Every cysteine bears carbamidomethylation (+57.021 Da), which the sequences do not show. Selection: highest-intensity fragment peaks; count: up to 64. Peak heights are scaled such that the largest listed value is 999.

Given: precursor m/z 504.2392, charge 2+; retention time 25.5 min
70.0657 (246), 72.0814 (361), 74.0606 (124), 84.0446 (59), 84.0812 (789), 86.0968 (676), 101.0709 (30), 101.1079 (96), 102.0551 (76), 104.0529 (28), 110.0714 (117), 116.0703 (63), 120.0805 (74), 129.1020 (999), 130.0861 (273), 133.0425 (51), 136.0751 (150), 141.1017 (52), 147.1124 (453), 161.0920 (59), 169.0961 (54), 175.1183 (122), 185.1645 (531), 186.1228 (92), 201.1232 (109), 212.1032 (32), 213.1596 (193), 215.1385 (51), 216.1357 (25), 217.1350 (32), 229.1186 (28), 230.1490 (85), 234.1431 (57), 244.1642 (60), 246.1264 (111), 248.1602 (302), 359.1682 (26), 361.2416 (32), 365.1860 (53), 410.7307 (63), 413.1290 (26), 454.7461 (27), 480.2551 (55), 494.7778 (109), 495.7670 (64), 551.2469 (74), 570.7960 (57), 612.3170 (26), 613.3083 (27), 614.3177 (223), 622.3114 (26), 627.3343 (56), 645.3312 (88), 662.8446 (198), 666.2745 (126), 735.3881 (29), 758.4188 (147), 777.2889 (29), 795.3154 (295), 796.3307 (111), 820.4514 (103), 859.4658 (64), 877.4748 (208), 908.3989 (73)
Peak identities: y1-H2O = 129.1020, imm. K-NH3 = 84.0812, imm. L/I = 86.0968, a2 = 185.1645, y1 = 147.1124, imm. V = 72.0814, y7 = 795.3154, y1-NH3 = 130.0861, b2 = 213.1596, y6 = 666.2745, imm. K = 101.1079, imm. E = 102.0551, y5 = 551.2469, y8 = 908.3989, imm. E-H2O = 84.0446, y2 = 234.1431, y3 = 365.1860, imm. M = 104.0529, y2-H2O = 216.1357
Assignment: VLEDADMSK
Assignment confidence: firm
Modified residues: none
Chemical formula: C41H70N10O17S
Calculated monoisotopic mass: 1006.4641 Da
Error: -0.3 ppm
Explained intensity: 58%
Neutral mass: 1006.464 Da
Likely also present: KGPNFTITK/2 at m/z 503.29, with b2 = 186.1228, y2 = 248.1602, y3 = 361.2416, b6 = 645.3312, b7 = 758.4188, y7 = 820.4514, b8 = 859.4658, y8 = 877.4748

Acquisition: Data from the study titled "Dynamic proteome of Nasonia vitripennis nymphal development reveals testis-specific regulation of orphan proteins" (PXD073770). The sample analysed here came from Nasonia vitripennis. The protein sample was treated with trypsin for digestion. Measurements were performed with Q Exactive HF as the instrument.